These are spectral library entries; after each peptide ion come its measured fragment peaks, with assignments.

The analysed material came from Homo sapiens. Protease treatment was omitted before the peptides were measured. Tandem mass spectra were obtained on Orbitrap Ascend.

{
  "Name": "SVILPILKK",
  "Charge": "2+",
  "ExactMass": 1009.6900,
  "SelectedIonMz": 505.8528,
  "Mz": [114.091,129.102,130.086,147.113,159.113,183.149,185.165,187.108,199.181,211.144,227.176,242.187,255.170,257.197,275.208,300.192,324.228,388.292,409.317,413.275,437.312,452.324,470.334,501.378,550.396,565.407,580.420,598.429,615.346,668.445,693.501,711.513,782.490,799.468,806.587,824.597,923.664,1010.698],
  "RelativeIntensity": [0.022,0.037,0.017,0.019,0.639,0.041,0.022,0.165,0.094,0.029,0.050,0.049,0.049,0.010,0.052,0.201,0.076,0.056,0.010,0.018,0.039,0.066,0.015,0.013,0.035,0.021,0.016,0.839,0.023,0.014,0.019,0.424,0.027,0.037,0.011,1.000,0.027,0.349],
  "label": ["","y1-18","y1-17","y1","a2","int LP-28","","b2","int IL-28","int LP","int IL","int LK","","y2-18","y2","b3","int ILP","y3","","b4","int ILPI","int PILK","","y4","","","","y5","","","","y6","","","","y7","y8","precursor"]
}
Estimated confidence: almost certain, 99%

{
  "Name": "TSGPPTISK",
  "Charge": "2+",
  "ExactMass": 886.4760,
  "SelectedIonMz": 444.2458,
  "Mz": [120.081,127.087,129.102,143.082,161.092,166.086,189.087,228.098,245.092,246.077,254.161,261.643,263.103,280.129,282.648,296.154,304.129,305.159,353.667,362.672,404.199,408.235,436.207,465.257,494.284,522.279,545.330,581.317,591.302,609.311,642.381,695.359,699.404,705.343,706.329,723.354,724.338,786.435,825.395,825.458],
  "RelativeIntensity": [0.908,0.048,0.041,0.075,0.192,0.284,0.081,0.067,0.067,0.053,0.198,0.057,0.050,0.044,0.067,0.055,0.088,0.068,0.068,0.060,0.113,0.098,0.082,0.142,0.050,0.371,0.260,0.152,0.164,0.415,0.420,0.304,0.506,0.045,0.116,0.939,1.000,0.185,0.068,0.118],
  "label": ["","","y1-18","","a2","","b2","b3-18","","","","","","","","","","","","","","","","","","","y5","","","","y6","","y7","","","","","y8","",""]
}
Estimated confidence: almost certain, 99%